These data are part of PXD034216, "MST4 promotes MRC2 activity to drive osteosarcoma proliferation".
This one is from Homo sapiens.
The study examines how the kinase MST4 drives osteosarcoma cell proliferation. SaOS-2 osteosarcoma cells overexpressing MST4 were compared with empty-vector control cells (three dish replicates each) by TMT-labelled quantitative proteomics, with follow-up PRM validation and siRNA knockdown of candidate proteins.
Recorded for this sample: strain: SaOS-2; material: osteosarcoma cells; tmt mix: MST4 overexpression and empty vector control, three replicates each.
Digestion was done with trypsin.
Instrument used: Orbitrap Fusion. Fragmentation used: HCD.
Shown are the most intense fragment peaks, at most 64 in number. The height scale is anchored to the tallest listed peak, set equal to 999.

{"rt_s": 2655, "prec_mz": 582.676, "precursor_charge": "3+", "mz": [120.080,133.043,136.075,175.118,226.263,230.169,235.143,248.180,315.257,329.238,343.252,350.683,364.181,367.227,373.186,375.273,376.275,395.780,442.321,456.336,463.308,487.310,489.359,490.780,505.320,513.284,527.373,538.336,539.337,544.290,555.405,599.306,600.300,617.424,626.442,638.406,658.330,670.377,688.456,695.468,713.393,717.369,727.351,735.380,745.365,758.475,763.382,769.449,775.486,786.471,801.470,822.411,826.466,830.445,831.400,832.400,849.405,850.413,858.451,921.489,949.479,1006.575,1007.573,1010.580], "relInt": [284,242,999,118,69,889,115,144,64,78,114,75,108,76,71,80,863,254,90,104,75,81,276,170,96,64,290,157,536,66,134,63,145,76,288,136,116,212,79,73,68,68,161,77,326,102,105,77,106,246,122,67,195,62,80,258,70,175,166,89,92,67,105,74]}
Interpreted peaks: 376.28 y1 +K[+229.1629], 489.36 y2 +L, 617.42 y3 +Q, 688.46 y4 +A, 775.49 y5 +S, 544.29 b3 +[+229.1629]-ANE, 658.33 b4 +N, 745.37 b5 +S, 858.45 b6 +L, 727.35 b5-18, 717.37 a5, 230.17 tag ion
Putative peptide: [+229.1629]-ANENSLLSAQLK[+229.1629] [0.99]
Molecular formula: C70[13C]8H134N18[15N]2O24; Share of listed intensity explained: 29%; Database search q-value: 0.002; Protein: Bifunctional heparan sulfate N-deacetylase/N-sulfotransferase 1 (NDST1, P52848); Position in protein: 172-183; Organism: Homo sapiens; Observed mass: 1745.006 Da; Residues the ladder does not order: A1-E3